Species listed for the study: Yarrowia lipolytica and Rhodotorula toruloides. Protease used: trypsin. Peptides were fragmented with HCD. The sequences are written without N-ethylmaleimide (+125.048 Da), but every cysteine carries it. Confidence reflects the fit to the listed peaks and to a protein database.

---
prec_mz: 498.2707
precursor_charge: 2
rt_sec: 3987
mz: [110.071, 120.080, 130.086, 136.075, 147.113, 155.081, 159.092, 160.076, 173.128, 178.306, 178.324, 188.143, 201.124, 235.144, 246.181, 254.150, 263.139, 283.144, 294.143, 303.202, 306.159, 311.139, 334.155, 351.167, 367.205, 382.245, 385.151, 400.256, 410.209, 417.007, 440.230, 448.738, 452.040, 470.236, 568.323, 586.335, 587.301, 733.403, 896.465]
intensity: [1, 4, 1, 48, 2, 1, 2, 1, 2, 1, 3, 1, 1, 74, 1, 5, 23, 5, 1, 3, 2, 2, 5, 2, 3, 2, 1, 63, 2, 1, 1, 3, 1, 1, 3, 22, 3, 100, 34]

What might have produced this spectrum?
VYFWPGVK
Conf.: confident, 99%
Close rivals: none

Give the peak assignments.
mz,ion
120.080,Imm-F
130.086,y1-NH3
136.075,Imm-Y
147.113,y1
155.081,internal PG
159.092,Imm-W
235.144,a2
246.181,y2
254.150,internal PGV
263.139,b2
283.144,internal YF-CO
303.202,y3
306.159,internal FW-CO
311.139,internal YF
334.155,internal FW
367.205,y6++
382.245,y4-H2O
400.256,y4
410.209,b3
440.230,internal WPGV
448.738,y7++
586.335,y5
733.403,y6
896.465,y7

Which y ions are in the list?
y1, y2, y3, y4, y5, y6 and y7.

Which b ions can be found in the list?
b2 and b3.

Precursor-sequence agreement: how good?
Calculated m/z 498.2711 implies an error of -0.8 ppm.

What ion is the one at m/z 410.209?
mz=410.209; ion=b3; description=the first 3 residues (VYF), charge 1+